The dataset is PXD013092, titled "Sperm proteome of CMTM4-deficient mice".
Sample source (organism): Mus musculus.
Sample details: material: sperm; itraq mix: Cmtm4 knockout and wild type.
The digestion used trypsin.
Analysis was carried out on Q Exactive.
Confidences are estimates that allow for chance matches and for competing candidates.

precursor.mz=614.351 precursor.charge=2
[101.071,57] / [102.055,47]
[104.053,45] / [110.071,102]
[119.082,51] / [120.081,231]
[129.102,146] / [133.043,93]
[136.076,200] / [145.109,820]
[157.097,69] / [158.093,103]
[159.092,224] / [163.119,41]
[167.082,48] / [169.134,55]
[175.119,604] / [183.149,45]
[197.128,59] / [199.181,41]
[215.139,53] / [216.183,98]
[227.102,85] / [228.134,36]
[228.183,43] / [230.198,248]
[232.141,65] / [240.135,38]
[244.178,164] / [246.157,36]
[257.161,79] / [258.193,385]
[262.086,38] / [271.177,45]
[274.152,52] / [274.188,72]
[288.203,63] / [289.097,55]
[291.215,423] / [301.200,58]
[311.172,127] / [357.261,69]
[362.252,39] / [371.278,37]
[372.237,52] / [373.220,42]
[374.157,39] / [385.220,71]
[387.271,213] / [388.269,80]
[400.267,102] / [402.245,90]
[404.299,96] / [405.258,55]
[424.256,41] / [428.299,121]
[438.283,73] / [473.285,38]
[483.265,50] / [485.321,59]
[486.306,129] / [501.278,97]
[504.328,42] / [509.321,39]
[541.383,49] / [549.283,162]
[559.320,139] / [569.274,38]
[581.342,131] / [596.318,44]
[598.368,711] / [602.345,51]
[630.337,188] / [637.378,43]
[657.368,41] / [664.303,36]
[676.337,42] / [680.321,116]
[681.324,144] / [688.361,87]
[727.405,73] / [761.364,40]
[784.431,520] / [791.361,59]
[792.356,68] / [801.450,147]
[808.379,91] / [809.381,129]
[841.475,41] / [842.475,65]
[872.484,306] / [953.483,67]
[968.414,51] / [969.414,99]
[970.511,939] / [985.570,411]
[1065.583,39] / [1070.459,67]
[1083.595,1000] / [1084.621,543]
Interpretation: (itraq4)-LWGEPVNLR
Confidence: 0.99
PTMs: an iTRAQ 4-plex tag on the N-terminus
Formula: C54[13C]3H90N15[15N]O14
Monoisotopic mass: 1226.6893 Da
Explained intensity: 40%
Precursor neutral mass: 1226.687 Da
Order taken from the database: P5-V6
Ion assignments:
m/z 175.119: y1 +R
m/z 288.203: y2 +L
m/z 402.245: y3 +N
m/z 598.368: y5 +PV
m/z 727.405: y6 +E
m/z 784.431: y7 +G
m/z 970.511: y8 +W
m/z 258.193: b1 +(itraq4)-L
m/z 630.337: b4 +WGE
m/z 158.093: y1-NH3
m/z 271.177: y2-NH3
m/z 385.220: y3-NH3
m/z 581.342: y5-NH3
m/z 953.483: y8-NH3
m/z 230.198: a1
m/z 602.345: a4
m/z 311.172: internal PVN
m/z 424.256: internal PVNL
m/z 102.055: Imm-E
m/z 159.092: Imm-W
m/z 145.109: tag ion